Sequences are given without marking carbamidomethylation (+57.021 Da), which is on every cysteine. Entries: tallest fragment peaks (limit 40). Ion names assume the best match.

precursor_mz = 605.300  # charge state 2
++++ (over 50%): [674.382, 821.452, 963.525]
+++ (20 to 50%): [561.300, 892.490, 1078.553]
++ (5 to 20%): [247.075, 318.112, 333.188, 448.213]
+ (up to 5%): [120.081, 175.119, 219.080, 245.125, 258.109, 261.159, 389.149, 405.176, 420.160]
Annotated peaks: 175.119 = y1+ +R, 333.188 = y3+ +AS, 448.213 = y4+ +D, 561.300 = y5+ +L, 674.382 = y6+ +L, 821.452 = y7+ +F, 892.490 = y8+ +A, 963.525 = y9+ +A, 1078.553 = y10+ +D, 247.075 = b2+ +MD, 318.112 = b3+ +A, 389.149 = b4+ +A, 245.125 = y2-NH3+, 219.080 = a2+, 258.109 = DAA internal, 261.159 = FL internal, 405.176 = DAAF internal, 120.081 = immonium F
Peptide candidates:
1) MDAAFLLDASR [0.99]
Molecular formula: C52H84N14O17S; Monoisotopic mass: 1208.5860 Da; Backbone bonds with an ion: 9 of 10; Measured neutral mass: 1208.585 Da; Termini: one end was not made by the enzyme

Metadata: Organism(s): Homo sapiens. The enzyme used for digestion was trypsin. The measurements were made on Q Exactive.